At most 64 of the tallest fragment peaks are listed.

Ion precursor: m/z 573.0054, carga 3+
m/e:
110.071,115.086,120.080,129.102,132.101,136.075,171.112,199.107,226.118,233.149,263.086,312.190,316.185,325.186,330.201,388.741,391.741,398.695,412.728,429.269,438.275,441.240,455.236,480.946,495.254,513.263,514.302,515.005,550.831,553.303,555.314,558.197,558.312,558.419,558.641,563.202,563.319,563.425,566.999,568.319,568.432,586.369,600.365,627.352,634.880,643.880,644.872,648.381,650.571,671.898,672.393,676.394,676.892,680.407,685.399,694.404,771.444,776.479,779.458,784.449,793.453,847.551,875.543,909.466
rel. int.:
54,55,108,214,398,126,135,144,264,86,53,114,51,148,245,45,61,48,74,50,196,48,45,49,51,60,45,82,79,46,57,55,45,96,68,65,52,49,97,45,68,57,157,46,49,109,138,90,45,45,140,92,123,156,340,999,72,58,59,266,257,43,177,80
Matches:
- VRYTKKVPQVSTPTL (prob. 0.99)
Elemental formula: C78H133N21O22
Monoisotopic mass: 1715.9934 Da
Error: +0.6 ppm
Backbone bonds with an ion: 9 of 14
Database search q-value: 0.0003
Protein match: Albumin (ALB, P02768)
Taxon: Homo sapiens
Observed mass: 1715.994 Da
Order not fixed by the main ion series: V1-K5, P8-Q9
Assignments: 120.080: b2-NH3^2 | 132.101: y1 | 136.075: Y immonium | 171.112: internal TP-CO | 199.107: internal TP | 226.118: internal PQ | 233.149: y2 | 312.190: y3-H2O | 325.186: internal VPQ | 330.201: y3 | 388.741: b6^2 | 429.269: b7-H2O^2 | 438.275: b7^2 | 513.263: internal PQVST | 550.831: b9^2 | 566.999: p-H2O^3 | 600.365: b10^2 | 634.880: b11-H2O^2 | 643.880: b11^2 | 648.381: b5 | 685.399: b12-H2O^2 | 694.404: b12^2 | 776.479: b6 | 784.449: b14-H2O^2 | 793.453: b14^2 | 847.551: a7 | 875.543: b7

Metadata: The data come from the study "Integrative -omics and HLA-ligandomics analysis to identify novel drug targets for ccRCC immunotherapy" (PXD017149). Organism: Homo sapiens. Recorded for this sample: material: tumor tissue; clinical group: clear cell renal cell carcinoma; extract: HLA class II peptides (Tü39 and L243 immunoprecipitation). Enzyme field: none; sample not digested. Fragmentation: HCD; instrument: LTQ Orbitrap.